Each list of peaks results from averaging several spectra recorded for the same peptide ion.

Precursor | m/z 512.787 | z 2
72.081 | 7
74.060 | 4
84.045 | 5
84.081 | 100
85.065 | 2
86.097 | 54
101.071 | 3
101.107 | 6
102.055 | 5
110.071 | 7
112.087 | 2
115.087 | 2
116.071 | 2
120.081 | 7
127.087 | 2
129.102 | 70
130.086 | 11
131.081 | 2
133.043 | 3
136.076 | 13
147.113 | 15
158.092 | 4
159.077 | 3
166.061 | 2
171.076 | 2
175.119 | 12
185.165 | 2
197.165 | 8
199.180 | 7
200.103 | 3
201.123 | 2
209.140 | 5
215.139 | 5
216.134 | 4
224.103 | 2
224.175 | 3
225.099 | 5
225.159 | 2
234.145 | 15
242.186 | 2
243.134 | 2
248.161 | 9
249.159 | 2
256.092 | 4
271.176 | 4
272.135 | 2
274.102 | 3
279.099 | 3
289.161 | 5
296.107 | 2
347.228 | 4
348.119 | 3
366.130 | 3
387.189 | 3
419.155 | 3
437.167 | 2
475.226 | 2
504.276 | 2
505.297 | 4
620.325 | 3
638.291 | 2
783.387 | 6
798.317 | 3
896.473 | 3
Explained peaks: y1 +K 147.113, y2 +S 234.145, y3 +L 347.228, y5 +SA 505.297, y6 +D 620.325, y7 +Y 783.387, y8 +L 896.473, b2 +KL 242.186, y1-H2O 129.102, y1-NH3 130.086, y2-H2O 216.134, y4-NH3++ 201.123, b2-H2O 224.175, b2-NH3 225.159, a1 101.107, precursor-NH3++ 504.276, internal DSA-H2O 256.092, internal DSA 274.102, internal YDS-H2O 348.119, internal YDS 366.130, internal DSAL 387.189, internal YDSA 437.167, Imm-K-NH3 84.081, Imm-L/I 86.097, Imm-Y 136.076
Proposed peptide: KLYDSALSK
How sure: high
Modified residues: none | Residues whose order the peaks leave open: S5-A6

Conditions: The sample was prepared from Escherichia coli. Fragmentation type: HCD.